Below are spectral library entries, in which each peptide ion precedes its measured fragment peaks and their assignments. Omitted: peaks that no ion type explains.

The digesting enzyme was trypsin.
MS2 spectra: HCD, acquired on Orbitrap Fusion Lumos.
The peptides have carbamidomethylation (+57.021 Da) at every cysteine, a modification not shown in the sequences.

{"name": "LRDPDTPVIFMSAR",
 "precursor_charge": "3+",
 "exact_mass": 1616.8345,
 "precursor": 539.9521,
 "peak_list": [[120.081, 1.00, "imm(F)"], [175.120, 0.25, "y1"], [333.190, 0.23, "y3"], [389.200, 0.16, "b7-H2O^2+"], [398.205, 0.22, "b7^2+"], [464.231, 0.45, "y4"], [597.302, 0.21, "b5"], [611.300, 1.00, "y5"], [680.340, 0.18, "b6-H2O"], [698.350, 0.51, "b6"], [724.384, 0.78, "y6"], [823.453, 0.15, "y7"], [866.476, 0.14, "a8"], [894.471, 0.50, "b8"], [1007.556, 0.18, "b9"]]}
Confidence: 99%

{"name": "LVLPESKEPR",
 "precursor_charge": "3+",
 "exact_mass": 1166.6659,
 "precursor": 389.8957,
 "peak_list": [[84.045, 0.07, "imm(E-H2O)"], [84.081, 0.19, "imm(K-NH3)"], [86.097, 1.00, "imm(L/I)"], [102.056, 0.08, "imm(E)"], [158.093, 0.04, "y1-NH3"], [175.120, 0.31, "y1"], [185.166, 0.59, "a2"], [213.161, 0.14, "b2"], [272.173, 0.43, "y2"], [364.193, 0.05, "y6-H2O^2+"], [401.216, 0.05, "y3"], [412.719, 0.04, "y7-H2O^2+"], [421.724, 0.74, "y7^2+"], [478.267, 0.12, "y8^2+"], [529.312, 0.05, "y4"], [571.275, 0.07, "internal PESKE"], [616.344, 0.34, "y5"], [745.387, 0.20, "y6"], [842.439, 0.21, "y7"]]}
Confidence: 99%

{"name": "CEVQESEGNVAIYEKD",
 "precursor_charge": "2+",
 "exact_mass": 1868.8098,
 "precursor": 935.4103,
 "peak_list": [[133.044, 0.10, "a1"], [136.076, 0.38, "imm(Y)"], [262.087, 0.41, "a2"], [262.141, 0.43, "y2"], [290.082, 1.00, "b2"], [357.179, 0.14, "internal EVQ"], [361.156, 0.13, "a3"], [373.174, 0.11, "y3-H2O"], [389.152, 0.58, "b3"], [391.186, 0.14, "y3"], [517.211, 0.20, "b4"], [554.250, 0.54, "y4"], [667.334, 0.19, "y5"], [738.372, 0.26, "y6"], [1008.510, 0.17, "y9"], [1224.587, 0.23, "y11"], [1353.626, 0.14, "y12"], [1464.653, 0.09, "y13-NH3"], [1481.680, 0.10, "y13"]]}
Confidence: 99%

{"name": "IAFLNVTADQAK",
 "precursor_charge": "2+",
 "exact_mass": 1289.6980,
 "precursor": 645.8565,
 "peak_list": [[120.081, 1.00, "imm(F)"], [129.103, 0.55, "y1-H2O"], [130.087, 0.10, "y1-NH3"], [147.113, 0.21, "y1"], [157.134, 0.35, "a2"], [173.093, 0.08, "internal TA"], [185.129, 0.48, "b2"], [186.124, 0.11, "internal NV-CO"], [191.119, 0.09, "internal AF-CO"], [201.124, 0.15, "y2-NH3"], [214.119, 0.09, "internal NV"], [219.114, 0.08, "internal AF"], [228.135, 0.15, "internal LN"], [233.166, 0.27, "internal FL-CO"], [261.160, 0.12, "internal FL"], [329.183, 0.07, "y3-NH3"], [332.198, 0.49, "b3"], [346.210, 0.09, "y3"], [375.204, 0.11, "internal FLN"], [461.237, 0.09, "y4"], [532.275, 0.15, "y5"], [542.299, 0.08, "b5-NH3"], [633.323, 0.71, "y6"], [732.391, 0.32, "y7"], [846.434, 0.79, "y8"], [959.518, 0.33, "y9"], [1106.586, 0.20, "y10"], [1177.622, 0.07, "y11"]]}
Confidence: 99%